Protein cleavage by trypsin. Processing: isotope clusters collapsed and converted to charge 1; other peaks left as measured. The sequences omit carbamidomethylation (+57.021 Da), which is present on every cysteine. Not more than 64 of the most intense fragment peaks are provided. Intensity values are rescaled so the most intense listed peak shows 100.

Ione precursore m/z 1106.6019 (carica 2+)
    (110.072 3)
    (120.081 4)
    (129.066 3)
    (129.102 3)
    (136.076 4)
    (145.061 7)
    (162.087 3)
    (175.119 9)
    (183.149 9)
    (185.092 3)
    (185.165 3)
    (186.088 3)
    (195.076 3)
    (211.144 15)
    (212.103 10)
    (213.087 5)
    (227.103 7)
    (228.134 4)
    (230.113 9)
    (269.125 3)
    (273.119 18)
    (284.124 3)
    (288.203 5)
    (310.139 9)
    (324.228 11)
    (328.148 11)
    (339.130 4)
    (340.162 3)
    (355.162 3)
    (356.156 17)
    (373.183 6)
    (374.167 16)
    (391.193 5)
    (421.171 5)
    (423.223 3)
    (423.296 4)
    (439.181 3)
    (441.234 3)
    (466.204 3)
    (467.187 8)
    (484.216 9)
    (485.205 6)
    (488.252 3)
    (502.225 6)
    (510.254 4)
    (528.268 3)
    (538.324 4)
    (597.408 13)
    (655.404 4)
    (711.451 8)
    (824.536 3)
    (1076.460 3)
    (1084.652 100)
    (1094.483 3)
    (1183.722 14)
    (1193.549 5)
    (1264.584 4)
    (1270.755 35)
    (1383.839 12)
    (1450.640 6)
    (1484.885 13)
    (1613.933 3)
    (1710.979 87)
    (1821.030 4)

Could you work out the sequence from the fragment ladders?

Precursor (2+) at m/z 1106.6019: neutral mass 2211.189 Da.

y-ion ladder, read starting at the C-terminus, from H2O plus a proton (19.018):
y1 175.119: +156.101 = R
y2 288.203: +113.084 = L/I
y 597.408: +309.205 = an unread stretch
y 711.451: +114.043 = N
y 824.536: +113.085 = L/I
y 1084.652: +260.116 = a gap, perhaps L/I + M(+15.99), or P + Y
y 1183.722: +99.070 = V
y 1270.755: +87.033 = S
y 1383.839: +113.084 = L/I
y 1484.885: +101.046 = T
y 1613.933: +129.048 = E
y 1710.979: +97.046 = P
MH+ - last y ion: 501.22 = an unread stretch

b series, reading in from the N-terminus, initial value a proton (1.007):
b2 145.061: +144.054 = a gap, perhaps G + S
b3 273.119: +128.058 = Q
b4 374.167: +101.048 = T
b5 502.225: +128.058 = Q

What the steps support is {144.054}QTQPETLSV{260.116}LN{309.205}LR; they leave the rest open. L = Leu or Ile.

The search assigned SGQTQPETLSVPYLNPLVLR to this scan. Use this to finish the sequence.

Gap 144.054 -> SG (144.053)
Gap 260.116 -> PY (260.116)
Gap 309.205 -> PLV (309.205)
Whole peptide: calculated 2211.190 Da, measured 2211.189.

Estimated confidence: 0.99
Peak labels: 136.08 [immonium Y], 145.06 [b2], 175.12 [y1], 183.15 [internal-PL-CO], 186.09 [internal-GQ], 211.14 [internal-PL], 212.10 [internal-NP], 227.10 [internal-PE], 228.13 [internal-LN], 230.11 [internal-QT], 273.12 [b3], 288.20 [y2], 310.14 [internal-PET-H2O], 328.15 [internal-PET], 355.16 [internal-QPE], 356.16 [b4-H2O], 374.17 [b4], 423.30 [internal-PLVL], 441.23 [internal-PETL], 484.22 [b5-H2O], 488.25 [internal-PYLN], 502.23 [b5], 528.27 [internal-PETLS], 597.41 [y5], 711.45 [y6], 824.54 [y7], 1084.65 [y9], 1183.72 [y10], 1270.76 [y11], 1383.84 [y12], 1484.89 [y13], 1613.93 [y14], 1710.98 [y15], 1821.03 [y16-H2O]